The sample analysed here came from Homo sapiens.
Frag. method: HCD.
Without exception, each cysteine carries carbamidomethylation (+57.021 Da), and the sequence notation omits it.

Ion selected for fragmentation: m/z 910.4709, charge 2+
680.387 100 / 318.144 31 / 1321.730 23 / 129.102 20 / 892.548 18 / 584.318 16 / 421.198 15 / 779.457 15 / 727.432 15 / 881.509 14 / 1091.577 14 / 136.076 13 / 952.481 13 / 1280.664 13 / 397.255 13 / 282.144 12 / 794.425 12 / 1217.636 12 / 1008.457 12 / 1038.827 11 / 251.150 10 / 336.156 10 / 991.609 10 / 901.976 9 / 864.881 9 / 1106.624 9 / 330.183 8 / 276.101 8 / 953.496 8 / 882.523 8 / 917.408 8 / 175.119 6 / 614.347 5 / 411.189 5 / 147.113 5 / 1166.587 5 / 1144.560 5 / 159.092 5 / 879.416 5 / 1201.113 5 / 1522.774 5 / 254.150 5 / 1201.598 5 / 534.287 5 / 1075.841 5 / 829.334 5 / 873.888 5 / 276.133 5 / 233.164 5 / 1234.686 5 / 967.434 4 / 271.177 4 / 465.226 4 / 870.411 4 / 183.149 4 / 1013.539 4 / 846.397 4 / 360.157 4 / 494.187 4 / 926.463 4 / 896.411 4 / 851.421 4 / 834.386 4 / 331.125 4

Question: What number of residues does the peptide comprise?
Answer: The peptide is 15 residues long.

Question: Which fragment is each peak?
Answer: 147.113 y1 | 397.255 y3 | 680.387 y5 | 779.457 y6 | 892.548 y7 | 991.609 y8 | 1106.624 y9 | 1234.686 y10 | 1321.730 y11 | 336.156 b3 | 829.334 b7 | 129.102 y1-18 | 851.421 y14-17^2 | 318.144 b3-18 | 251.150 internal-HL | 331.125 internal-SQD | 421.198 internal-PWH | 494.187 internal-YSQD | 136.076 imm(Y) | 159.092 imm(W)

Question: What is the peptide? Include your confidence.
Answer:
1. TSFYSQDVLVPWHLK - 99%